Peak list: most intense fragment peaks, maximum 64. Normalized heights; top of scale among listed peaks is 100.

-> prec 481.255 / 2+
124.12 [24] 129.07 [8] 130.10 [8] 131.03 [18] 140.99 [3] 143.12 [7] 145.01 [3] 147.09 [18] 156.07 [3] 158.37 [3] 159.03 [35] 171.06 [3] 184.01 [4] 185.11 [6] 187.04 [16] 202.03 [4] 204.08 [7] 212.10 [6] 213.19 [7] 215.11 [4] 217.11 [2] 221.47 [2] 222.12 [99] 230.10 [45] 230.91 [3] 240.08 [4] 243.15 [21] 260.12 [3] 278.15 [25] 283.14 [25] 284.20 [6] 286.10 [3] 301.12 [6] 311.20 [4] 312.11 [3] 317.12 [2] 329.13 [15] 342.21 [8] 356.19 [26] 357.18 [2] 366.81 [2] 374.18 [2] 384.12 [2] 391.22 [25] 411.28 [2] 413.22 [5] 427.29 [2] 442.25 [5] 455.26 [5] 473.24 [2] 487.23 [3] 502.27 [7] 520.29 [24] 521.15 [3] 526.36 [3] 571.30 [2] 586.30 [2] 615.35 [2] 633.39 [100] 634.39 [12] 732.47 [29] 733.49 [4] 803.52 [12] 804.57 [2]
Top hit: [Carbamyl]-DAVLELMK (prob. 0.80)
Interpreted peaks:
147.09	y1
278.15	y2
391.22	y3
520.29	y4
633.39	y5
732.47	y6
803.52	y7
159.03	b1
230.10	b2
329.13	b3
442.25	b4
571.30	b5
129.07	y1-H2O
260.12	y2-H2O
374.18	y3-NH3
502.27	y4-H2O
615.35	y5-H2O
212.10	b2-H2O
311.20	b3-H2O
131.03	a1
202.03	a2
301.12	a3
521.15	y4 isotope
634.39	y5 isotope
733.49	y6 isotope
804.57	y7 isotope

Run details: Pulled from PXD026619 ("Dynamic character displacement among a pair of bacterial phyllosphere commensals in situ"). The study's record names Rhizobium sp. Leaf68 and Sphingomonas sp. Leaf257. Two leaf commensal bacteria, Sphingomonas Leaf257 and Rhizobium Leaf68, were recovered from Arabidopsis phyllosphere after mono- or co-colonization and their proteomes compared. Growth on agar served as a reference to in planta conditions. The aim was to test whether co-occurrence shifts proteome allocation. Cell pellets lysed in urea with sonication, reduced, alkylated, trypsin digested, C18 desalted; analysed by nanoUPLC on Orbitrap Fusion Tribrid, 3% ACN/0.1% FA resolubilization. The peptides come from proteins digested with trypsin. Acquired on Orbitrap Fusion with HCD. Fragment tolerance: 0.5 m/z.